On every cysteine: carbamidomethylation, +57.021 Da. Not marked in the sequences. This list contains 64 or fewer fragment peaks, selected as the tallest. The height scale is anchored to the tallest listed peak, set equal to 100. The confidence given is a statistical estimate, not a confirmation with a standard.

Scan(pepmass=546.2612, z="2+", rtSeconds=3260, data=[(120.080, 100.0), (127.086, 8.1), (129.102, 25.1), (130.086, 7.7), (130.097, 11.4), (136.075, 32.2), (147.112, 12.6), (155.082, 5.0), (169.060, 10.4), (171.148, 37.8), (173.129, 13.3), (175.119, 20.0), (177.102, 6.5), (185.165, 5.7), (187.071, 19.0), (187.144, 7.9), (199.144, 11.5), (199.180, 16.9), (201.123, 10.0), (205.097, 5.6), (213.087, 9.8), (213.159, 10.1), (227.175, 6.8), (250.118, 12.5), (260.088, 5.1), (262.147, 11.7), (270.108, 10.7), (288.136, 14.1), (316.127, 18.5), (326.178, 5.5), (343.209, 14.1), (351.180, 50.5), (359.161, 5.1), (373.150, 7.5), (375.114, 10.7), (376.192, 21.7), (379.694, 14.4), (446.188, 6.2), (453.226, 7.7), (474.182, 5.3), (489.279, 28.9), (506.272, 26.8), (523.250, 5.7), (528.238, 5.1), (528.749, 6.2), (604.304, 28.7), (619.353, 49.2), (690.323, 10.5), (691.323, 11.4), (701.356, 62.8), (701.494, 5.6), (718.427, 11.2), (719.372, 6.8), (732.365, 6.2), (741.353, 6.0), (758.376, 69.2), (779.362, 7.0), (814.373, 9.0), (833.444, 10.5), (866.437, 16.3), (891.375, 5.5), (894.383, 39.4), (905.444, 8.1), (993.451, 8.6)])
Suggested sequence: EGFGPDINSR
Certainty: 90%
Modifications: none | Theoretical neutral mass: 1090.5043 Da | Explained intensity: 50% | Bonds covered: 8 of 9 | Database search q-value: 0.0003 | Protein match: Elongator complex protein 5 (Elp5, G3GY98) | Taxon: Cricetulus griseus | Order taken from the database: E1-G2
Peak annotations:
- y1, 175.119
- y2, 262.147
- y3, 376.192
- y4, 489.279
- y5, 604.304
- y6, 701.356
- y6^2, 351.180
- y7, 758.376
- y7^2, 379.694
- y8, 905.444
- y8^2, 453.226
- b2, 187.071
- y7-NH3, 741.353
- b2-H2O, 169.060
- b3-H2O, 316.127
- b4-H2O, 373.150
- internal GP-CO, 127.086
- internal GP, 155.082
- internal GF-CO, 177.102
- internal GF, 205.097
- internal PD, 213.087
- internal GPD, 270.108
- imm F, 120.080
Likely co-fragmented peptide: DGSDVIYPAR [z=2] - b3 260.088, y3 343.209, b4 375.114, b5 474.182, y4 506.272, y5 619.353, y6 718.427, y7 833.444

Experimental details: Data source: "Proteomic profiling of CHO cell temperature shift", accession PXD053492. Organism: Cricetulus griseus. Sample details: strain: CHO-K1 (monoclonal antibody producing); material: cells; medium: SFM-II; treatment: temperature shift to 31 °C. Digested with trypsin. Measured on Orbitrap Eclipse (HCD).